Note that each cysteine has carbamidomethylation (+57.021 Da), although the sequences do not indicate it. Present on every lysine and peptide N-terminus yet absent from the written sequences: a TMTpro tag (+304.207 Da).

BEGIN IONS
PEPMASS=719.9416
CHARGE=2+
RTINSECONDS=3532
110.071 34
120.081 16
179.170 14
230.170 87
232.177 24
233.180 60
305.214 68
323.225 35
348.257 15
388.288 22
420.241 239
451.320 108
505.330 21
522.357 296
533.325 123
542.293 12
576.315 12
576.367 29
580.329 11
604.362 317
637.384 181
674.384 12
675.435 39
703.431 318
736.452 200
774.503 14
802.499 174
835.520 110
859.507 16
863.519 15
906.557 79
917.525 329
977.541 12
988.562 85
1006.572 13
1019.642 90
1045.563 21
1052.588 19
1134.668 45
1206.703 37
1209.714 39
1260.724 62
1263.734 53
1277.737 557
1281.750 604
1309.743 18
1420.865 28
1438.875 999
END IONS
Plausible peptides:
1. DLAVVDAK, probability 99%
Modified residues: only the fixed ones | Precursor mass error: -0.1 ppm | Matched intensity: 67% | Bonds covered: 7 of 7 | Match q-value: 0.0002 | Protein: Exocyst complex component 1 (Exoc1, A0A8I5ZLJ5) | Position in protein: 74-81 | Organism: Rattus norvegicus | Neutral mass: 1437.869 Da
Peak identities: y1 451.32; y2 522.36; y3 637.38; y4 736.45; y5 835.52; y6 906.56; y7 1019.64; b1 420.24; b2 533.33; b3 604.36; b4 703.43; b5 802.50; b6 917.53; b7 988.56; a2 505.33; a3 576.37; a4 675.44; a5 774.50; precursor 1438.88; whole tag 305.21

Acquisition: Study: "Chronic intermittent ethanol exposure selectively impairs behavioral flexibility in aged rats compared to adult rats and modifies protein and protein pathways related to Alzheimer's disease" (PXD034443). The specimen is from Rattus norvegicus. Experimental condition: material: hippocampus; time: aged (70 weeks old at start); tmt mix: ethanol gavage and water gavage rats; fraction: 24. Proteolytic enzyme: trypsin. Instrument of acquisition: Q Exactive HF.